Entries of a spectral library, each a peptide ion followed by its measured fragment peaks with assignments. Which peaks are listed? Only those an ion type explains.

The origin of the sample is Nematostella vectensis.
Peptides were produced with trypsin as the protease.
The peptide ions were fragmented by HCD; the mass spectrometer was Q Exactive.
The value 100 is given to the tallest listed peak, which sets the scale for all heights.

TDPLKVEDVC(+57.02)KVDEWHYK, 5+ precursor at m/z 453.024
217.08:100 b2+
189.09:99 a2+
310.18:67 y2+
159.09:58 imm. W
877.38:52 y6+
447.23:47 y3+
632.79:46 y9++
976.45:37 y7+
853.90:36 y13++
804.35:29 y12++
612.30:27 y14+++
344.14:26 internal-VED
739.84:25 y11++
409.81:21 y16^5
372.68:20 y5-H2O++
Est. probability: 0.99

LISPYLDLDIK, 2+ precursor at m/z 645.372
199.18:100 a2+
227.18:47 b2+
1063.57:35 y9+
260.20:28 y2+
488.77:23 y8++
976.54:21 y8+
716.42:20 y6+
136.08:14 imm. Y
603.33:13 y5+
314.21:13 b3+
157.10:12 internal-SP-CO
147.11:12 y1+
879.48:11 y7+
488.31:10 y4+
129.10:10 y1-H2O+
717.34:9 internal-PYLDLD
532.28:8 y9++
233.13:7 internal-PY-CO
348.15:7 internal-SPY
185.09:7 internal-SP
261.12:7 internal-PY
130.09:6 y1-NH3+
229.12:6 internal-LD
201.12:5 internal-IS
602.32:3 internal-PYLDL
249.16:3 internal-YL-CO
374.21:3 internal-PYL
330.14:2 internal-SPY-H2O
461.24:2 internal-ISPY
375.22:2 y3+
457.23:2 internal-LDLD
277.15:2 internal-YL
242.19:1 y2-H2O+
Est. probability: 0.99

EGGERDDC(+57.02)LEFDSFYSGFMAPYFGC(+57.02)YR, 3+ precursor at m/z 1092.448
962.42:100 y7+
1033.45:51 y8+
1164.49:28 y9+
1455.63:26 y12+
1368.59:20 y11+
1161.44:19 b10+
1618.68:15 y13+
1657.65:12 b14+
1311.56:11 y10+
481.71:7 y7++
1032.41:7 b9+
702.30:7 y5+
747.29:7 b13-NH3++
755.80:6 b13++
746.78:6 b13-H2O++
1423.54:5 b12+
865.37:5 y6+
Est. probability: 0.99

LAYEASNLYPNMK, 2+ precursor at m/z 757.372
489.25:100 y4+
136.08:81 imm. Y
652.31:26 y5+
185.13:24 b2+
1037.51:24 y9+
293.11:23 internal-YE
157.13:22 a2+
966.47:21 y8+
265.12:17 internal-YE-CO
364.15:15 internal-AYE
212.10:13 internal-PN
147.11:12 y1+
472.22:10 y4-NH3+
343.14:10 internal-PNM
765.40:9 y6+
348.19:9 b3+
129.10:9 y1-H2O+
278.15:8 y2+
235.11:7 internal-AY
207.11:7 internal-AY-CO
879.44:7 y7+
392.20:6 y3+
130.09:6 y1-NH3+
315.16:5 internal-SNL
297.16:5 internal-SNL-H2O
375.17:5 y3-NH3+
202.08:5 internal-SN
477.23:5 b4+
273.12:5 internal-ASN
228.13:4 internal-NL
386.20:3 internal-ASNL
Est. probability: 0.99

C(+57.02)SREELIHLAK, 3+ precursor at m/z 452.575
110.07:100 imm. H
513.25:60 b8++
129.10:52 y1-H2O+
662.26:50 b5+
251.15:50 internal-IH
775.34:48 b6+
888.42:41 b7+
234.65:39 y4++
468.29:39 y4+
147.11:35 y1+
130.09:26 y1-NH3+
218.15:23 y2+
446.90:23 prec-NH3+++
331.23:22 y3+
581.38:21 y5+
331.63:18 b5++
291.19:17 y5++
133.04:15 a1+
446.57:15 prec-H2O+++
364.23:14 internal-LIH
569.79:13 b9++
860.42:13 a7+
223.16:13 internal-IH-CO
388.17:12 b6++
605.31:10 b10++
645.23:9 b5-NH3+
102.06:9 imm. E
598.34:8 y10++
504.74:5 b8-NH3++
435.27:5 internal-IHLA
871.40:5 b7-NH3+
504.24:5 b8-H2O++
322.19:5 internal-HLA
450.28:4 y4-H2O+
533.22:3 b4+
634.26:3 a5+
Est. probability: 0.99